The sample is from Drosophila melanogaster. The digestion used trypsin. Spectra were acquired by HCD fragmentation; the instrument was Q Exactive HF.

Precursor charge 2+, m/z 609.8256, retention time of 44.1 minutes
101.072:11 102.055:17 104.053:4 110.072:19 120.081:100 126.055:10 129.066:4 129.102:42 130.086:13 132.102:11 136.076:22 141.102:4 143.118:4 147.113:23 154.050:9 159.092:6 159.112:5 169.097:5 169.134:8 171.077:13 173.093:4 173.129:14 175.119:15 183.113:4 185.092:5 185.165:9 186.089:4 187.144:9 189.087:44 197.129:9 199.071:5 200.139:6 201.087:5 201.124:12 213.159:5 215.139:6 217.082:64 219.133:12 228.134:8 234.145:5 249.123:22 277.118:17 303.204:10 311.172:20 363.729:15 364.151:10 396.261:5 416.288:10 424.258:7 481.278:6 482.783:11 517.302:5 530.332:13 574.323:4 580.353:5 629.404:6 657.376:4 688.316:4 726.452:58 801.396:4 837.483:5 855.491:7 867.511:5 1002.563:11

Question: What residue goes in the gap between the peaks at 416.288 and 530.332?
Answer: Gap of 114.044 observed, consistent with residue mass 114.043 for asparagine (N).

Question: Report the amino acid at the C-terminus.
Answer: Lysine (K).

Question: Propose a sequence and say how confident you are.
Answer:
#1 SEFEPVNIGVK (99%)

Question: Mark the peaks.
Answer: 120.081: imm F; 217.082: b2; 726.452: y7; 189.087: a2; 129.102: y1-18; 147.113: y1; 249.123: internal EF-28; 311.172: internal PVN; 102.055: imm E; 277.118: internal EF; 363.729: y7^2; 130.086: y1-17; 530.332: y5; 1002.563: y9; 303.204: y3; 364.151: b3; 416.288: y4; 197.129: internal PV; 169.134: internal PV-28; 228.134: internal NI; 855.491: y8; 424.258: internal PVNI; 481.278: internal PVNIG; 200.139: internal NI-28; 629.404: y6; 837.483: y8-18; 199.071: b2-18

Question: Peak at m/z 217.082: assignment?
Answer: m/z 217.082 is labelled b2, which refers to the first 2 residues (SE), charge 1+.

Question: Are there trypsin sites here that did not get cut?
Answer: It has none.

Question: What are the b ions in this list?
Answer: b2 and b3.

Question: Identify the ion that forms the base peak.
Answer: The peak at m/z 120.081 belongs to imm F, i.e. the immonium ion of phenylalanine.